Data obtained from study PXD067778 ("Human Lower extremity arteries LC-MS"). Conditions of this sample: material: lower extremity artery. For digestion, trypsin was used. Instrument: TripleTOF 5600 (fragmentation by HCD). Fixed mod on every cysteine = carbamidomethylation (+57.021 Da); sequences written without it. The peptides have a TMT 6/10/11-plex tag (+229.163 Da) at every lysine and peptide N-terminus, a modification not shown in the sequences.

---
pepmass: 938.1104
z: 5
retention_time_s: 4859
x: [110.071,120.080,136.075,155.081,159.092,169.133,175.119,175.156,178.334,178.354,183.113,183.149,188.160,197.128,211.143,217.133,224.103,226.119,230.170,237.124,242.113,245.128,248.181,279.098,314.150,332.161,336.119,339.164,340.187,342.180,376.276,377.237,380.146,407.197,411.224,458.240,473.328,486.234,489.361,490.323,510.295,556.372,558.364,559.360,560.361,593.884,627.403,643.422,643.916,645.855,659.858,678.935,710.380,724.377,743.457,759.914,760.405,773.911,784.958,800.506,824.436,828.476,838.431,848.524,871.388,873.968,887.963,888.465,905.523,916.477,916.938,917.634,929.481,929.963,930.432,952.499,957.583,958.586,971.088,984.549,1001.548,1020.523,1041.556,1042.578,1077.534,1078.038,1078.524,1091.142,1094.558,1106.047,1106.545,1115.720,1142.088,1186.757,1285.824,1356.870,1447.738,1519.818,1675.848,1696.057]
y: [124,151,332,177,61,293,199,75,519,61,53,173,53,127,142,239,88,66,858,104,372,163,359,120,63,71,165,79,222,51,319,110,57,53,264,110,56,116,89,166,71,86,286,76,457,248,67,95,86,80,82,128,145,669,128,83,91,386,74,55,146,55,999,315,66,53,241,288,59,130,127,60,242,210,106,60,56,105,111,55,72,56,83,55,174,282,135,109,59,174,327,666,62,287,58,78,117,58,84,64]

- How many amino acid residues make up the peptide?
  The peptide has 37 residues.

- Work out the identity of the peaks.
  120.080 is immonium F, 136.075 is immonium Y, 155.081 is int GP, 169.133 is int VP-CO, 183.149 is int LP-CO, 197.128 is int VP, 211.143 is int LP, 217.133 is int PF-CO, 224.103 is int PGS-H2O, 230.170 is intact tag, 242.113 is int PGS, 245.128 is int PF, 279.098 is int YD, 314.150 is int SPF-H2O, 332.161 is int SPF, 336.119 is int YDG, 339.164 is int PGSP, 340.187 is int PLE, 342.180 is int PFP, 376.276 is y(1), 377.237 is b(1), 380.146 is int TYD, 411.224 is int PLEA, 486.234 is int PGSPF, 490.323 is b(2), 510.295 is int PLEAV, 558.364 is y(6) 2+, 560.361 is y(3), 593.884 is y(7) 2+, 627.403 is int APTK, 643.422 is y(8) 2+, 659.858 is b(9) 2+, 678.935 is y(9) 2+, 724.377 is b(10) 2+, 743.457 is y(10) 2+, 773.911 is b(11) 2+, 838.431 is b(12) 2+, 848.524 is y(12) 2+, 887.963 is b(13) 2+, 888.465 is b(13) 2+ iso1, 929.481 is b(14)-H2O 2+, 1041.556 is b(7)-NH3, 1077.534 is b(16) 2+, 1078.038 is b(16) 2+ iso1, 1091.142 is y(17) 2+, 1106.047 is b(17) 2+, 1106.545 is b(17) 2+ iso1, 1115.720 is y(6), 1186.757 is y(7), 1285.824 is y(8), 1356.870 is y(9), 1447.738 is b(10), 1675.848 is b(12), 1696.057 is y(12)

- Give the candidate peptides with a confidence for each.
  FLPREEGPYEVEVTYDGVPVPGSPFPLEAVAPTKPSK (0.99)

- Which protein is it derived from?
  Filamin-A (FLNA, P21333), residues 1033 to 1069.